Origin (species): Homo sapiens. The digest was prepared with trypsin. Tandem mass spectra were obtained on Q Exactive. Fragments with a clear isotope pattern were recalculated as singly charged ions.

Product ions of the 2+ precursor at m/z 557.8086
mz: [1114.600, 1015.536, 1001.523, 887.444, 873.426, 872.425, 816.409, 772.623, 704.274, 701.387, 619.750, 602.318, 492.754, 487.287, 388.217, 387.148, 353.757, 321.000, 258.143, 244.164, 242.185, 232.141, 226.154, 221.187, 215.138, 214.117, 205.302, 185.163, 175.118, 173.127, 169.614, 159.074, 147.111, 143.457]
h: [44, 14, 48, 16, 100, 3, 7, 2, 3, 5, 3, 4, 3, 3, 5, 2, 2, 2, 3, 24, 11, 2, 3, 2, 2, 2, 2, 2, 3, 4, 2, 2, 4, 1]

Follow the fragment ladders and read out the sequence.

Taking the precursor at m/z 557.8086 with its charge of 2+, we get a neutral mass of 1113.603 Da.

y ions, from the C-terminus, starting at water plus a proton (19.018):
y1 147.111: +128.093 = K
y2 244.164: +97.053 = P
y4 388.217: +144.053 = a gap that fits G + S (order open)
y5 487.287: +99.070 = V
y6 602.318: +115.031 = D
y7 701.387: +99.069 = V
y8 816.409: +115.022 = D
y9 873.426: +57.017 = G
y10 1001.523: +128.097 = K
From the last y ion to the whole peptide (MH+): 113.09 = L/I

That gives LKGDVDV(144.053 Da)PK; these steps do not settle the rest. Leu and Ile weigh the same, so both are written L.

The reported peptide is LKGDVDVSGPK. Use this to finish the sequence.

Gap 144.053 -> SG (144.053)
Whole peptide: calculated 1113.603 Da, measured 1113.603.

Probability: 99%
Ions assigned: 147.111 [y1], 226.154 [y2-H2O], 242.185 [b2], 244.164 [y2], 387.148 [GDVD internal], 388.217 [y4], 487.287 [y5], 492.754 [y10-NH3^2+], 602.318 [y6], 701.387 [y7], 816.409 [y8], 873.426 [y9], 1001.523 [y10], 1114.600 [precursor]